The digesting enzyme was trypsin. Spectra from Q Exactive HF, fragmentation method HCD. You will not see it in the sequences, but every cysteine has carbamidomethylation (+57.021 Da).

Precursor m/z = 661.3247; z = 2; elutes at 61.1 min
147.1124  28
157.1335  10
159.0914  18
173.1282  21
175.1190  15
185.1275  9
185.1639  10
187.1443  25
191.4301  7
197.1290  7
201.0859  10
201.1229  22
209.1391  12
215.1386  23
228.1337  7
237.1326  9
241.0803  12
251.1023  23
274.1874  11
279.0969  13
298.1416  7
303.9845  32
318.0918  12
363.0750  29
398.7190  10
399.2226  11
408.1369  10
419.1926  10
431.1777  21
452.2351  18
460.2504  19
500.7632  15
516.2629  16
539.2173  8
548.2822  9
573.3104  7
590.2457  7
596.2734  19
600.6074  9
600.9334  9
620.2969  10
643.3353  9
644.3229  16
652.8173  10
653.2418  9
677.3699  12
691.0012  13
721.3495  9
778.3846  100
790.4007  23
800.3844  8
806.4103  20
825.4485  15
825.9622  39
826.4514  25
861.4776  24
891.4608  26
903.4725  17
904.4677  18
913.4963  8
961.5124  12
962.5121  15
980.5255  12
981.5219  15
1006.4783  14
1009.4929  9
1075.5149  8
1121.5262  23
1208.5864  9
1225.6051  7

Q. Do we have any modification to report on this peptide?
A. No modifications to list.

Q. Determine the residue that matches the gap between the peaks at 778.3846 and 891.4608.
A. The two peaks differ by 113.0762; this matches leucine or isoleucine (L/I), residue mass 113.0841.

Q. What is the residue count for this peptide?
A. Residues: 12.

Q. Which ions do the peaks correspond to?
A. 175.1190 = y1 +R, 274.1874 = y2 +V, 460.2504 = y4 +GE, 778.3846 = y7 +GNF, 891.4608 = y8 +I, 1121.5262 = y10 +DD, 201.1229 = b2 +LS, 431.1777 = b4 +DD, 596.2734 = y11-NH3++, 298.1416 = b3-H2O, 173.1282 = a2, 652.8173 = precursor-NH3++, 318.0918 = int SDD

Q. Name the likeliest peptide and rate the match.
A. LSDDIGNFGEVR
Confidence: confident
Alternative assignments: n/a